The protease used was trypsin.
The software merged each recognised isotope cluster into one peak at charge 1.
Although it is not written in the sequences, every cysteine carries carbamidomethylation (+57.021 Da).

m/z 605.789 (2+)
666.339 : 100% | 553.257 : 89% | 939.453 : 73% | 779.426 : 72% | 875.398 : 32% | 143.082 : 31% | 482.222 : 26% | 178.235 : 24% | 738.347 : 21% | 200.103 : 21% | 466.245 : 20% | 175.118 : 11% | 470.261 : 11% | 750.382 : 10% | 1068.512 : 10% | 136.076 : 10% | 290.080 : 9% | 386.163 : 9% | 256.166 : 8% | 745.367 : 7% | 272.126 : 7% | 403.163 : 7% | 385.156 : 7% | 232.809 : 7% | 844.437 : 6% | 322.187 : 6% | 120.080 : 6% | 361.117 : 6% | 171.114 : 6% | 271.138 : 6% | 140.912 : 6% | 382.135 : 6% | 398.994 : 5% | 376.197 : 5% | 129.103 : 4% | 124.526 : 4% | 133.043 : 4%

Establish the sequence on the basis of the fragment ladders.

From precursor m/z 605.789 and charge 2+, the neutral mass comes to 1209.563 Da.

From the C-terminus, the y series, with water plus one proton (19.018) as its origin:
y1 175.118: +156.100 = R
y2 322.187: +147.069 = F
y3 482.222: +160.035 = C(+57.02)
y4 553.257: +71.035 = A
y5 666.339: +113.082 = L/I
y6 779.426: +113.087 = L/I
y7 939.453: +160.027 = C(+57.02)
y8 1068.512: +129.059 = E
The gap from the last y ion to the whole peptide (MH+) is 142.06, which corresponds to a gap consistent with A + A

Stepping through the b ions from the N-terminus, beginning from a proton (1.007):
b2 143.082: +142.075 = a gap consistent with A + A
b3 272.126: +129.044 = E

From these steps alone: [142.075]ECLLACFR. Any L could be I.

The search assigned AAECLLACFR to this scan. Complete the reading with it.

The gap of 142.075 is AA, calculated 142.074.
The peptide's calculated mass is 1209.563 Da.

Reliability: very high
Assignments: y_5 = 666.339; y_4 = 553.257; y_7 = 939.453; y_6 = 779.426; b_2 = 143.082; y_3 = 482.222; y_1 = 175.118; y_8 = 1068.512; int. EC = 290.080; b_3 = 272.126; int. ECL = 403.163; int. ECL-H2O = 385.156; y_2 = 322.187; immonium F = 120.080; int. AEC = 361.117; immonium C(cam) = 133.043